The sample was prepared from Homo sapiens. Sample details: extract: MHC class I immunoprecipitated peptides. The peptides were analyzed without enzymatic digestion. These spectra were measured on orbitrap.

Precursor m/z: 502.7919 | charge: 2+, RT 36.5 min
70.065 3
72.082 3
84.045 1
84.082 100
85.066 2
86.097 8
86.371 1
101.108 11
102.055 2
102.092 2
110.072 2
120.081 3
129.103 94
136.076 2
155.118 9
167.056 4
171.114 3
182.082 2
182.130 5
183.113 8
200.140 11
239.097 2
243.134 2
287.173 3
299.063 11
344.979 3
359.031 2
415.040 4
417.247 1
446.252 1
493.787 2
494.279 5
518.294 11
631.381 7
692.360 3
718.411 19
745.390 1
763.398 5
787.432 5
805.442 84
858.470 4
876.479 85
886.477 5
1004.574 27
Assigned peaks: 417.247 [y3 +REL], 518.294 [y4 +T], 631.381 [y5 +I], 718.411 [y6 +S], 805.442 [y7 +S], 876.479 [y8 +A], 200.140 [b2 +KA], 287.173 [b3 +S], 243.134 [y2-H2O], 787.432 [y7-H2O], 858.470 [y8-H2O], 182.130 [b2-H2O], 183.113 [b2-NH3], 101.108 [a1], 493.787 [precursor-H2O²⁺], 494.279 [precursor-NH3²⁺], 1004.574 [precursor], 84.045 [immonium E-H2O], 84.082 [immonium K-NH3], 86.097 [immonium L/I], 102.055 [immonium E]
Ranking:
  KASSITREL: 99%
Modified residues: none | Molecular formula: C42H77N13O15 | Calculated monoisotopic mass: 1003.5662 Da | Precursor error: +3.0 ppm | Protein's organism: Homo sapiens | Measured neutral mass: 1003.569 Da | Stretches of unproven order: R7-L9